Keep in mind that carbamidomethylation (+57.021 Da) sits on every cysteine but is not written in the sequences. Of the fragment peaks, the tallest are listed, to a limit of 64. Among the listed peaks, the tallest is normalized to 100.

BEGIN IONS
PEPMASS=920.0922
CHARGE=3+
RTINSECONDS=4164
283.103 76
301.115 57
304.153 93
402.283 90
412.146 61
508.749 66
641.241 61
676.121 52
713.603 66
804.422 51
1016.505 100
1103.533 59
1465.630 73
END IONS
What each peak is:
402.283: y3
804.422: y7
1016.505: y9
1103.533: y10
1465.630: y13
301.115: b3
283.103: b3-H2O
412.146: b4-NH3
Proposed peptides:
1. QDGQFSVLFTK(+42.01)CDSSPDSAEDVRK [highly likely, 90%]
Molecular formula: C116H180N32O44S | Calculated monoisotopic mass: 2757.2552 Da | Precursor mass error: -0.2 ppm | Bond coverage: 6 of 23 | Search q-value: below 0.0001 | Species: Bos taurus | Residues the ladder does not order: Q1-G3, Q4-K11, C12-S14, P16-D17, S18-D21, V22-K24

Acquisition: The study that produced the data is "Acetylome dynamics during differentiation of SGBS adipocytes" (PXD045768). The analysed material came from Homo sapiens. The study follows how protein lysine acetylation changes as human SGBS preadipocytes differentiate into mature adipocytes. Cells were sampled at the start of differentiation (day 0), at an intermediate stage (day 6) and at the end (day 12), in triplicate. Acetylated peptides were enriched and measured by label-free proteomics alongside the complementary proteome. Proteins were digested with trypsin. MS instrument: Q Exactive HF.